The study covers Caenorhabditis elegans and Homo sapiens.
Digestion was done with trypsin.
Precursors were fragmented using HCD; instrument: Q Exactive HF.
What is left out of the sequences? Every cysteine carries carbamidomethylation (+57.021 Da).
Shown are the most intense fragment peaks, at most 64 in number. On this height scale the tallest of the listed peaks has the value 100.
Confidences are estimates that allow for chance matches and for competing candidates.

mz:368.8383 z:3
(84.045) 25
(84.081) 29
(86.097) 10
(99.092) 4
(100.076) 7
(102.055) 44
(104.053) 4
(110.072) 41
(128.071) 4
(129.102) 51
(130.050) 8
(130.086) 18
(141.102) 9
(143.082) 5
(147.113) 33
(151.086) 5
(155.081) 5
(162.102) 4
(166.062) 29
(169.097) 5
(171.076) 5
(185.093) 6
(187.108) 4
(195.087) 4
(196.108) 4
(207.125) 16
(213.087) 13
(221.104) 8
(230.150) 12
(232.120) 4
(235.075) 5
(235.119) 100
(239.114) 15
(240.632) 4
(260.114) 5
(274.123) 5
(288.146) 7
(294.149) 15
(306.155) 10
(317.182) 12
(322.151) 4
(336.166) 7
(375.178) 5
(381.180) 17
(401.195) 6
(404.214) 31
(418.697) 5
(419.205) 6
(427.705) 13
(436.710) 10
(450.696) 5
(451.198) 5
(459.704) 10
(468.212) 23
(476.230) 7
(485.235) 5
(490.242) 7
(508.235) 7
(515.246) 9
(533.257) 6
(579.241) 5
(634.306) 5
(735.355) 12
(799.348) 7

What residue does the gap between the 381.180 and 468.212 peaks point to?
Taking the difference yields 87.032, in agreement with serine (S), residue mass 87.032.

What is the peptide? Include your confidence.
#1 APHTTESSM[+15.9949]K (99%)

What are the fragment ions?
imm E-H2O	84.05
imm K-NH3	84.08
imm E	102.06
imm M	104.05
imm H	110.07
y1-H2O	129.10
y1-NH3	130.09
a2	141.10
y1	147.11
b2-H2O	151.09
b2	169.10
y2-CH4SO	230.15
b3-H2O	288.15
y2	294.15
b3	306.16
y3-CH4SO	317.18
int(PHT)	336.17
y3	381.18
y4-CH4SO	404.21
y8-H2O^2	459.70
y4	468.21
b5-H2O	490.24
y9-H2O^2	508.24
y5-CH4SO	533.26
y5-H2O	579.24
y6-CH4SO	634.31
y7-CH4SO	735.36
y7	799.35

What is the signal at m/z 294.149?
m/z: 294.149 | Ion: y2 | Description: the last 2 residues (MK), charge 1+

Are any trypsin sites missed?
No.

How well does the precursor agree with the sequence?
The m/z calculates to 368.8379, so the error is +1.2 ppm.

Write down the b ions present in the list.
b2 and b3.